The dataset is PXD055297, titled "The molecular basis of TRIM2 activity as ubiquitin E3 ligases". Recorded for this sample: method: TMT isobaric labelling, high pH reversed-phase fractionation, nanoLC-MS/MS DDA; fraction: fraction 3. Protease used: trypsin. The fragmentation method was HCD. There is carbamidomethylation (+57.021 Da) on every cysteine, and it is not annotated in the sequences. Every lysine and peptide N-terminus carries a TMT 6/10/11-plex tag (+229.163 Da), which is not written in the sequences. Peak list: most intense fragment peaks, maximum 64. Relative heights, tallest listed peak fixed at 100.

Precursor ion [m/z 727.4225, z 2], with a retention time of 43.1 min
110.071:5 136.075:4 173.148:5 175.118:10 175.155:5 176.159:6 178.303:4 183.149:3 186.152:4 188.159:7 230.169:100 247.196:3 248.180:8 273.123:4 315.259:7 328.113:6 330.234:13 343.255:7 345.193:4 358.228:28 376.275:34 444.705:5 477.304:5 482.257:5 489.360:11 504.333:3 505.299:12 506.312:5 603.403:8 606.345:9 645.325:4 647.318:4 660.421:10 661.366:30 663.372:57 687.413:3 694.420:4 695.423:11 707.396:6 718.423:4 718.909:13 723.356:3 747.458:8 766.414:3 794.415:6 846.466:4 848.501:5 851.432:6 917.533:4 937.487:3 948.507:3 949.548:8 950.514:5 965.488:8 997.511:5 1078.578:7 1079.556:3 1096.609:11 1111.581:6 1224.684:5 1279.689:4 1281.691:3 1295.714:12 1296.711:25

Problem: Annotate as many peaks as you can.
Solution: [(230.169, "cleaved tag"), (330.234, "a(1)"), (358.228, "b(1)"), (376.275, "y(1)"), (477.304, "a(2)"), (489.360, "y(2)"), (505.299, "b(2)"), (603.403, "y(3)"), (606.345, "b(3)"), (660.421, "y(4)"), (707.396, "b(4)"), (718.423, "parent-H2O 2+"), (718.909, "parent-NH3 2+"), (747.458, "y(5)"), (794.415, "b(5)"), (848.501, "y(6)"), (851.432, "b(6)"), (937.487, "a(7)"), (949.548, "y(7)"), (965.488, "b(7)"), (1078.578, "b(8)"), (1096.609, "y(8)")]

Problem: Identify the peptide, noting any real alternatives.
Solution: QFTTSGNLK
Posterior probability: 99%

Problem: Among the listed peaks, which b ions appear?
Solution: b1, b2, b3, b4, b5, b6, b7 and b8.

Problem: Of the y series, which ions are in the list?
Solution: y1, y2, y3, y4, y5, y6, y7 and y8.